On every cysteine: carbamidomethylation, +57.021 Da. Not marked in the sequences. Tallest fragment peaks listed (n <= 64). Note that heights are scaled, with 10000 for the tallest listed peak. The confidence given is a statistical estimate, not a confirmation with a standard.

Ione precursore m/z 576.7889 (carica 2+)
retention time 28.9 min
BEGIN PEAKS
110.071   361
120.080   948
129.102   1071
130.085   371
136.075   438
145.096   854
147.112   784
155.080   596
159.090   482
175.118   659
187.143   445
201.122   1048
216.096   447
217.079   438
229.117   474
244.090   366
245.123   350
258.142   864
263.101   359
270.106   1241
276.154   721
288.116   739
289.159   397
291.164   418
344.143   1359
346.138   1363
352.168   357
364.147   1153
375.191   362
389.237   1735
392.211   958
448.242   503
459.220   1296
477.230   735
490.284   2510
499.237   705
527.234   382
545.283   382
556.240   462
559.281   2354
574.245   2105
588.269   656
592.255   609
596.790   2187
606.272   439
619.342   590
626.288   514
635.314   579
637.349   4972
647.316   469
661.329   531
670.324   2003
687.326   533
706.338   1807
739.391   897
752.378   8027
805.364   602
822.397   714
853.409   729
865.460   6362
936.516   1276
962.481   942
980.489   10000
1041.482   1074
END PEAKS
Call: ATDLDFTLEK
Posterior probability: 99%
Not ruled out: none close
Elemental formula: C51H81N11O19
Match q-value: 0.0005
Annotation: {"y8": 980.489, "y6": 752.378, "y7": 865.460, "y5": 637.349, "y4": 490.284, "y3": 389.237, "internal-DFT-H2O": 346.138, "internal-DLD": 344.143, "b3-H2O": 270.106, "internal-DFT": 364.147, "y1-H2O": 129.102, "internal-DL-CO": 201.122, "imm. F": 120.080, "y8-H2O": 962.481, "y2-H2O": 258.142, "a2": 145.096, "y1": 147.112, "b3": 288.116, "internal-LDFT": 477.230, "y2": 276.154, "b2-H2O": 155.080, "y5-H2O": 619.342, "internal-DL": 229.117, "internal-TD": 217.079, "y1-NH3": 130.085, "internal-DF": 263.101}

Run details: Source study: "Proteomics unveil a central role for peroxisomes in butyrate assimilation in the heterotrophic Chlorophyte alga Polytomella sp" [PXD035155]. Sample: Polytomella sp. SAG 198.80. The sample: strain: SAG 198.80; material: cells; medium: HAP medium with acetate (1 gC/L); time: exponential growth phase. The digestion used trypsin. Acquired on Q Exactive HF.